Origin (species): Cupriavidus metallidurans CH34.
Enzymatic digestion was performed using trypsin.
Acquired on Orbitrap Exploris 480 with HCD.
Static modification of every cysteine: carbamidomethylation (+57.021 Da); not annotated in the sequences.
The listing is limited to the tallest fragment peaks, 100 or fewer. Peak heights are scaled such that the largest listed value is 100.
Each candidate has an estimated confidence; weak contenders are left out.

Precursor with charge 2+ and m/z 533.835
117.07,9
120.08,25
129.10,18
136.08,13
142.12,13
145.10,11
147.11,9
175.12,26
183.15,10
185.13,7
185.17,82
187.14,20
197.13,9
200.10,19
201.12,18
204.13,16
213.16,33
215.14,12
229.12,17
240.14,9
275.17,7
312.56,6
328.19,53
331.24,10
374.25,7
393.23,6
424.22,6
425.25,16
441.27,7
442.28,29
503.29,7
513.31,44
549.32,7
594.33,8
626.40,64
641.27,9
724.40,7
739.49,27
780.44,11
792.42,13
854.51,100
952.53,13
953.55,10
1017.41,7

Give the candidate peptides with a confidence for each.
#1 IVDIIAPIGR (confidence 0.99)

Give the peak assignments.
175.12 → y1
442.28 → y4
513.31 → y5
626.40 → y6
739.49 → y7
854.51 → y8
213.16 → b2
328.19 → b3
441.27 → b4
425.25 → y4-NH3
185.17 → a2
185.13 → int IA
201.12 → int DI-CO
229.12 → int DI

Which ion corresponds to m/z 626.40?
For m/z 626.40, the assignment is y6: the last 6 residues (IAPIGR), charge 1+.

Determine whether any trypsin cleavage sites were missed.
Missed cleavages: none.

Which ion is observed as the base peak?
m/z 854.51 is due to y8, that is, the last 8 residues (DIIAPIGR), charge 1+.

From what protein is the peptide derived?
Transcription termination factor Rho (rho, Q1LLG2), residues 161 to 170.